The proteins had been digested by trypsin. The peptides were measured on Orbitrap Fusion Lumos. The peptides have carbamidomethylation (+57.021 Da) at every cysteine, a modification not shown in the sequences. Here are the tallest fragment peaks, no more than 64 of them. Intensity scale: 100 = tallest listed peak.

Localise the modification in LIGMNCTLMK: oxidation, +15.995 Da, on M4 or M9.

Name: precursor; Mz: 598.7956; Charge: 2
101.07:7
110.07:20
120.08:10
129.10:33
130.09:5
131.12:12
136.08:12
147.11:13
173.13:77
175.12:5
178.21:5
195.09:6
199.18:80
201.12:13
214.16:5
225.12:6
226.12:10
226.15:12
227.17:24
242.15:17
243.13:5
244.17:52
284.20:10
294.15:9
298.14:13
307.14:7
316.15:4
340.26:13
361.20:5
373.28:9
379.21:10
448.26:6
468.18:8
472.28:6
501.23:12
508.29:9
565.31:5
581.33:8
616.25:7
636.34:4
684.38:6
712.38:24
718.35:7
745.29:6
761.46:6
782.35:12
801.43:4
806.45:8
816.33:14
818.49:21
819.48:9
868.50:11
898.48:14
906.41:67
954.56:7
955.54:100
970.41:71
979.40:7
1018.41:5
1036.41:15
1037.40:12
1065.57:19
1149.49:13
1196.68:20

The signal assigned to y2 at 294.15 and y6 at 782.35 is compatible with M9 and not with M4. Modified at M9: LIGMNCTLM(+15.99)K.

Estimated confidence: confident
Peak labels: y1-H2O at 129.10, y1-NH3 at 130.09, y1 at 147.11, a2 at 199.18, b2 at 227.17, b3 at 284.20, y2 at 294.15, y6-CH4SO at 718.35, y6 at 782.35, y8-CH4SO at 906.41, y8 at 970.41